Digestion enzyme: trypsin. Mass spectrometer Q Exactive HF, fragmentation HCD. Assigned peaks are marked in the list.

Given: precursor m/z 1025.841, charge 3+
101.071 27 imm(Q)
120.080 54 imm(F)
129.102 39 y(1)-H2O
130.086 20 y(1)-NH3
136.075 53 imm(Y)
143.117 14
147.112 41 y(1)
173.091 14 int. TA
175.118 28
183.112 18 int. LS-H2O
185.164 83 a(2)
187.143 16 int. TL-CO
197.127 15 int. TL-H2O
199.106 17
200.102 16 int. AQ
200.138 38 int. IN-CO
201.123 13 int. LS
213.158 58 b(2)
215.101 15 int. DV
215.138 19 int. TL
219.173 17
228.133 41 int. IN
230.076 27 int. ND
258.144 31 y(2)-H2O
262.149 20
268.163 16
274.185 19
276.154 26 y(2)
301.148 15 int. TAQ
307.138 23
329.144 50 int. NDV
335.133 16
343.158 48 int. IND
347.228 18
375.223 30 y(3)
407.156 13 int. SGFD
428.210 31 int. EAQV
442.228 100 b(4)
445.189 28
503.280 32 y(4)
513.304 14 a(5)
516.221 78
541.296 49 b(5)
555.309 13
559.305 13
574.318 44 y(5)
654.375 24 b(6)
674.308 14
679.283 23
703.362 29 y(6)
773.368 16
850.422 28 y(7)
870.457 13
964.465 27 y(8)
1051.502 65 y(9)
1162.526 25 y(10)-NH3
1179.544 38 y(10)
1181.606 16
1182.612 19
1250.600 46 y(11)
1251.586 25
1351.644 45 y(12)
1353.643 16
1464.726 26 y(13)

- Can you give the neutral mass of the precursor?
  3074.501 Da, where the mass equals 3 times (m/z − 1.00728).

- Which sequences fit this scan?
  VINDVLSYSGFDSTLLTAQSNFEAQVEK
Confidence in the match: very strong, 99%